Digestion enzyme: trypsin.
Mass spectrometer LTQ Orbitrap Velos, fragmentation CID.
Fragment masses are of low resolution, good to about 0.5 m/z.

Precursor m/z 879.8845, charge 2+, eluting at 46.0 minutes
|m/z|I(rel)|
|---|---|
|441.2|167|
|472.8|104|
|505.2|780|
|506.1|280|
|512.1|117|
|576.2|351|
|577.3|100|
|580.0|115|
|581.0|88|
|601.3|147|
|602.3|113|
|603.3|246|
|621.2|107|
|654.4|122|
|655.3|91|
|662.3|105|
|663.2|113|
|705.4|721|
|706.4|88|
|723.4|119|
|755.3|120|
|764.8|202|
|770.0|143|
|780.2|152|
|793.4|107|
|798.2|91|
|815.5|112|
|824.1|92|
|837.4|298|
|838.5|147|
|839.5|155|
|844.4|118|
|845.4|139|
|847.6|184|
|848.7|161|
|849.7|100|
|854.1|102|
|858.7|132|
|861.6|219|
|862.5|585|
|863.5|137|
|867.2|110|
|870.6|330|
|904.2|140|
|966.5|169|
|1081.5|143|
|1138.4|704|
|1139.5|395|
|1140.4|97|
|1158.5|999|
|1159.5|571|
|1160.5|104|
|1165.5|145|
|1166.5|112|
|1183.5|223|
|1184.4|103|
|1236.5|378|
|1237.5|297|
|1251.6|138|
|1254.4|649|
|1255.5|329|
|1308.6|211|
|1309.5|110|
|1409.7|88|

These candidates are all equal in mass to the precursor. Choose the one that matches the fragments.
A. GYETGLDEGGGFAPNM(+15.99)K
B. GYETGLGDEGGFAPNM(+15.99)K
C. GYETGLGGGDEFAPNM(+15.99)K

B: GYETGLGDEGGFAPNM(+15.99)K. Match counts for b and y ions: 16 for A, 18 for B and 14 for C.

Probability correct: 0.98
Interpreted peaks:
y4+	505.2
y4+ isotope	506.1
y5+	576.2
y5+ isotope	577.3
b6-H2O+	603.3
b6+	621.2
y14++	705.4
y6+	723.4
y15++	770.0
y7+	780.2
b8+	793.4
y8+	837.4
y8+ isotope	838.5
precursor-H2O++	870.6
y9+	966.5
y10+	1081.5
y11+	1138.4
y11+ isotope	1139.5
b12-H2O+	1165.5
b12-H2O+ isotope	1166.5
b12+	1183.5
b12+ isotope	1184.4
b13-H2O+	1236.5
b13-H2O+ isotope	1237.5
y12+	1251.6
b13+	1254.4
b13+ isotope	1255.5
y13+	1308.6
y13+ isotope	1309.5
y14+	1409.7